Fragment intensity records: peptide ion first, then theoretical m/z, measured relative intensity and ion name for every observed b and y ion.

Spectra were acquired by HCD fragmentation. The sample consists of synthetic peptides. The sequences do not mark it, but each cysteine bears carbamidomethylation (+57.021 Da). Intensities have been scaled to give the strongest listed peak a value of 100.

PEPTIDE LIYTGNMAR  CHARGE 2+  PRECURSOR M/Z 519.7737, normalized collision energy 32
(175.12 4%) (y1);
(227.18 18%) (b2);
(406.69 1%) (y7²⁺);
(491.24 3%) (y4);
(548.26 21%) (y5);
(649.31 32%) (y6);
(812.37 100%) (y7);
(925.46 5%) (y8)

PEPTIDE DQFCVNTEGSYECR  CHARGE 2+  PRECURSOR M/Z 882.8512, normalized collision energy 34
(175.12 14%) (y1);
(244.09 100%) (b2);
(335.15 23%) (y2);
(391.16 28%) (b3);
(464.19 9%) (y3);
(551.19 7%) (b4);
(627.26 10%) (y4);
(650.26 2%) (b5);
(714.29 8%) (y5);
(771.31 46%) (y6);
(900.35 22%) (y7);
(1001.40 24%) (y8);
(1115.44 56%) (y9);
(1214.51 26%) (y10);
(1374.54 15%) (y11);
(1521.61 4%) (y12)

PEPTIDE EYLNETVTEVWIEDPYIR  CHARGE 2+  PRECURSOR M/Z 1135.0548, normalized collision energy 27
(175.12 12%) (y1);
(293.11 22%) (b2);
(406.20 5%) (b3);
(520.24 11%) (b4);
(548.32 100%) (y4);
(649.28 7%) (b5);
(663.35 28%) (y5);
(792.39 39%) (y6);
(849.40 16%) (b7);
(905.47 40%) (y7);
(932.46 8%) (y15²⁺);
(1091.55 99%) (y8);
(1190.62 39%) (y9);
(1319.66 29%) (y10);
(1420.71 75%) (y11);
(1519.78 27%) (y12);
(1620.83 30%) (y13);
(1749.87 10%) (y14);
(1863.91 10%) (y15)

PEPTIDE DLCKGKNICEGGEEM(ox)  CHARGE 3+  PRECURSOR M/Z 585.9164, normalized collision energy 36
(166.05 100%) (y1);
(229.12 14%) (b2);
(295.10 4%) (y2);
(389.15 11%) (b3);
(408.71 4%) (b7²⁺);
(465.25 3%) (b8²⁺);
(517.24 1%) (b4);
(545.26 2%) (b9²⁺);
(574.27 3%) (b5);
(609.78 3%) (b10²⁺);
(638.29 2%) (b11²⁺);
(666.81 5%) (b12²⁺);
(702.36 5%) (b6);
(731.33 7%) (b13²⁺);
(795.85 3%) (b14²⁺);
(816.40 4%) (b7);
(929.49 3%) (b8);
(1089.52 1%) (b9)